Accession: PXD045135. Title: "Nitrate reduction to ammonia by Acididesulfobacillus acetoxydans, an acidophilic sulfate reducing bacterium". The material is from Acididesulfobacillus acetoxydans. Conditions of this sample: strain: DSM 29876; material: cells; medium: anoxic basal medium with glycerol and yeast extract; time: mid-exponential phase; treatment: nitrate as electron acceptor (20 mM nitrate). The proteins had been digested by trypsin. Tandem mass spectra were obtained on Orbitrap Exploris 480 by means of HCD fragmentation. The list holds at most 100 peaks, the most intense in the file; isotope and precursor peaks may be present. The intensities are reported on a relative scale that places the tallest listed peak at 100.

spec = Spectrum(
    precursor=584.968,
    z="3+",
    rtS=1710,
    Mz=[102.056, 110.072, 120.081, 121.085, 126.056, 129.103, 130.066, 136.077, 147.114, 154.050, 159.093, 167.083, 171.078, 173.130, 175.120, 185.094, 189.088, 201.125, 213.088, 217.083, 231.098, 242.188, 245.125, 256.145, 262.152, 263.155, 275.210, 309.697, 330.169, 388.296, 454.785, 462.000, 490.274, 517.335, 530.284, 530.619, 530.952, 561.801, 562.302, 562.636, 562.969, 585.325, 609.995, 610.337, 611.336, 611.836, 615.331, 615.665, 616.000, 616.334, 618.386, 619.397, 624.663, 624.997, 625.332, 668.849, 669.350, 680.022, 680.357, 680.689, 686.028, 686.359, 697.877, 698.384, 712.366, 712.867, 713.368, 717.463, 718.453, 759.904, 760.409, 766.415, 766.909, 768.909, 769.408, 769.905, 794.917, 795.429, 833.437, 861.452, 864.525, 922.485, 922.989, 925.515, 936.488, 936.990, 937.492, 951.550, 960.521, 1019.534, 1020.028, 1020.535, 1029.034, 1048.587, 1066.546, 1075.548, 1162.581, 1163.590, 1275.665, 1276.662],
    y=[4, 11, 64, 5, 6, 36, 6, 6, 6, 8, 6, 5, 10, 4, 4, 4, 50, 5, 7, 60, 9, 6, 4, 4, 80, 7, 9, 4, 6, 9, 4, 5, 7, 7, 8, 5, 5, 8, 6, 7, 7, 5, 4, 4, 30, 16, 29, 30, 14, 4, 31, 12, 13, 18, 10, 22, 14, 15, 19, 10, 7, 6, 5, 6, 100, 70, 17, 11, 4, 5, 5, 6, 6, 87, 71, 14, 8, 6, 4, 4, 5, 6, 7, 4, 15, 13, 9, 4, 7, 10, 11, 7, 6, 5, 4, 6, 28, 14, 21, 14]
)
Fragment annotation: 102.056 (immonium E), 136.077 (immonium Y), 173.130 (int(IS-28)), 175.120 (y1), 189.088 (a2), 201.125 (int(IS)), 217.083 (b2), 245.125 (y2-17), 262.152 (y2), 263.155 (y2 iso1), 330.169 (b3), 561.801 (y9(2+)), 562.302 (y9(2+) iso1), 611.336 (y10(2+)), 611.836 (y10(2+) iso1), 668.849 (y11(2+)), 669.350 (y11(2+) iso1), 712.366 (y12(2+)), 712.867 (y12(2+) iso1), 713.368 (y12(2+) iso2), 759.904 (y13-18(2+)), 760.409 (y13-18(2+) iso1), 768.909 (y13(2+)), 769.408 (y13(2+) iso1), 769.905 (y13(2+) iso2), 833.437 (y14(2+))
Match: SEISDVYAREILDSR - secure
Chemical formula: C74H121N21O28
Monoisotopic mass: 1751.8690 Da
Intensity explained: 48%
Bonds covered: 8 of 14
Source protein: Enolase (eno, A0A8S0W6A8)
Observed mass: 1751.882 Da
Order not fixed by the main ion series: Y7-D13